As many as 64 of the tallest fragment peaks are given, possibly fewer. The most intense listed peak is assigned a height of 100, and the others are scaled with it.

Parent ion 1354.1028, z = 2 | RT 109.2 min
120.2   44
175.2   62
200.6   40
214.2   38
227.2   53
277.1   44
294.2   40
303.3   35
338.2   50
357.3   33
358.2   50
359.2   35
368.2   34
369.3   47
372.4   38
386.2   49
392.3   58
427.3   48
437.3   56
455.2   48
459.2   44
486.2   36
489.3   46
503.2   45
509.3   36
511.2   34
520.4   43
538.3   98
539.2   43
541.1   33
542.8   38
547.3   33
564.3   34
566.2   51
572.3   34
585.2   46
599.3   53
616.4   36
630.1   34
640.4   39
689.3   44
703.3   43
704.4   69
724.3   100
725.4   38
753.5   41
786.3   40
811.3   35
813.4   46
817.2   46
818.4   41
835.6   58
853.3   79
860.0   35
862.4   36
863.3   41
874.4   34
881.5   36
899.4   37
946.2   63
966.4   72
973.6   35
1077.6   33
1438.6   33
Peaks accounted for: 175.2 y1 +R, 437.3 y3 +FD, 538.3 y4 +T, 724.3 y6 +SV, 853.3 y7 +E, 966.4 y8 +I, 1438.6 y12, 277.1 b2 +FE, 392.3 b3 +D, 503.2 b4-H2O, 703.3 b6-H2O, 539.2 y4 isotope, 725.4 y6 isotope
Possible identities:
1) FEDESLNVGDYVEDQ(deam)IESVTFDR: 75%
2) anything else: 25%
Measured neutral mass: 2706.191 Da

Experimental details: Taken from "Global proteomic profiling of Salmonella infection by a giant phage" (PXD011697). Sampled organism(s): Salmonella phage SPN3US. The sample: material: cells; medium: M9CA medium with glucose. Digestion protease: trypsin. The peptides were measured on Orbitrap Fusion Lumos. Fragment m/z values are accurate only to about 0.5.